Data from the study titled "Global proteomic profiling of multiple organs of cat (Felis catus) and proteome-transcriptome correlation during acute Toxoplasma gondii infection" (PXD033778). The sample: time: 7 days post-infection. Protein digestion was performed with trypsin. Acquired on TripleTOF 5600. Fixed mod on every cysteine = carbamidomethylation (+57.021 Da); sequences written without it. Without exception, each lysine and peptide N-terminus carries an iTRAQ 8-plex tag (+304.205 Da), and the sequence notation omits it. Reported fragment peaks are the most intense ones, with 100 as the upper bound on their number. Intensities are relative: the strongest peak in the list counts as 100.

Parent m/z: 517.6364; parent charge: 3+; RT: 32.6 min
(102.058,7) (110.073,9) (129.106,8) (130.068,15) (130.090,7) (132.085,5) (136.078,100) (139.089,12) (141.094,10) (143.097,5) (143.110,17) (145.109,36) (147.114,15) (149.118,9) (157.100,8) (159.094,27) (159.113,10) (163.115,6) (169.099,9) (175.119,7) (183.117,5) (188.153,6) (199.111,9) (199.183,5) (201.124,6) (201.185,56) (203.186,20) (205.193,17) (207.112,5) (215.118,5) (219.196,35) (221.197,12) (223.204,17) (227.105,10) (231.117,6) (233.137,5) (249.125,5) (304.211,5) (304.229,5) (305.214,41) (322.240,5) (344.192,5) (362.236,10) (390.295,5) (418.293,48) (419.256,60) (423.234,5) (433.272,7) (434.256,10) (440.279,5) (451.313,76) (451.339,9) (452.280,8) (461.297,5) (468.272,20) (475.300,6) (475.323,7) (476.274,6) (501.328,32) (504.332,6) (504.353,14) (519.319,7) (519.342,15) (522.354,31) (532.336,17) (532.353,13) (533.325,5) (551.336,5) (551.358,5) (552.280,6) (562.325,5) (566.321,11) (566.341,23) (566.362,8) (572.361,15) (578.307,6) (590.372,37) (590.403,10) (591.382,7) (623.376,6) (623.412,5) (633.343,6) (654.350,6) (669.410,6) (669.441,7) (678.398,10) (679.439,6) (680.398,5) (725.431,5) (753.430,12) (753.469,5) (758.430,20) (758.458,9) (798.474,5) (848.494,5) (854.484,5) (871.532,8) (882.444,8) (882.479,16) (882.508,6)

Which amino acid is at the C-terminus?
Lysine (K)

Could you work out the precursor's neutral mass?
The calculation (m/z − 1.00728) × 3 returns 1549.887 Da.

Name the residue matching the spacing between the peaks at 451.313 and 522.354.
Observed difference: 71.041. Matching residue: alanine (A). Residue mass: 71.037.

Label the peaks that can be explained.
y1 at 451.313 | y2 at 522.354 | y3 at 669.410 | y4 at 798.474 | b1 at 418.293 | b2 at 519.342 | b3 at 590.372 | b4 at 753.430 | b5 at 882.479 | b2-H2O at 501.328 | b3-H2O at 572.361 | a1 at 390.295 | a5 at 854.484 | imm(Y) at 136.078

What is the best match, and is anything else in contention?
1) LTAYEFAK	0.99

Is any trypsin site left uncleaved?
It has none.

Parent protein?
Estradiol 17-beta-dehydrogenase 11 (HSD17B11, A0ABI7YRL8), residues 51 to 58.